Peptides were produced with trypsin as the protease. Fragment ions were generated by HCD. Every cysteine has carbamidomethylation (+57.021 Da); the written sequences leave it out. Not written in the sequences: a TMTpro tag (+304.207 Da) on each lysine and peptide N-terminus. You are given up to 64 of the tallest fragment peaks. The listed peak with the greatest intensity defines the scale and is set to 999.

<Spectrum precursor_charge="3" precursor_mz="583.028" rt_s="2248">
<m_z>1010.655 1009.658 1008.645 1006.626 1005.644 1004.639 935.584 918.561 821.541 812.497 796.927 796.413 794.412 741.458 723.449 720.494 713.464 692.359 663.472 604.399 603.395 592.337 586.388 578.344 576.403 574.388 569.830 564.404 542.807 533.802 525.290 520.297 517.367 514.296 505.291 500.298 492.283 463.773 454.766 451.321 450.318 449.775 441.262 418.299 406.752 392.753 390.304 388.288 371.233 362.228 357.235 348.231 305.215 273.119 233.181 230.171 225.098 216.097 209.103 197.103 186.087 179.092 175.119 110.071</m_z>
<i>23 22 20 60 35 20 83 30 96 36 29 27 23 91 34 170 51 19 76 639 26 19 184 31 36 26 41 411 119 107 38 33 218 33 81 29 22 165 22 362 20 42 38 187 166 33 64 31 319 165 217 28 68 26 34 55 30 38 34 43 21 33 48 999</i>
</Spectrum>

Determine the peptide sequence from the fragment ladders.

The neutral mass is 1746.062 Da for the 3+ precursor at m/z 583.028.

From the C-terminus, the y series, with water plus one proton (19.018) as its origin:
y1 451.321: +432.303 = K(+304.21)
y2 564.404: +113.083 = L/I
y3 663.472: +99.068 = V
y4 720.494: +57.022 = G
y5 821.541: +101.047 = T
y6 935.584: +114.043 = N
y7 1006.626: +71.042 = A
Subtract the last y ion from the whole peptide (MH+): 740.44 = an open gap

b ladder, starting at 1.007 for a proton, read from the N-terminus:
b1 418.299: +417.292 = L/I with the terminal +304.21
b2 517.367: +99.068 = V
b3 604.399: +87.032 = S
b4 741.458: +137.059 = H
b5 812.497: +71.039 = A

The sequence assigned to this spectrum is IVSHANTGVLK, and its computed mass is 1746.065 Da. The mass differences alone cannot distinguish L from I.

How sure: near certain
Interpreted peaks: 110.07: imm. H, 186.09: internal AN, 197.10: internal SH-CO, 209.10: internal HA, 216.10: internal NT, 225.10: internal SH, 273.12: internal NTG, 305.22: cleaved tag, 362.23: b4-H2O(2+), 371.23: b4(2+), 390.30: a1, 406.75: b5(2+), 418.30: b1, 451.32: y1, 454.77: b6-H2O(2+), 463.77: b6(2+), 505.29: b7-H2O(2+), 514.30: b7(2+), 517.37: b2, 533.80: b8-H2O(2+), 542.81: b8(2+), 564.40: y2, 576.40: a3, 586.39: b3-H2O, 592.34: b9(2+), 604.40: b3, 663.47: y3, 713.46: a4, 720.49: y4, 723.45: b4-H2O, 741.46: b4, 812.50: b5, 821.54: y5, 918.56: y6-NH3, 935.58: y6, 1006.63: y7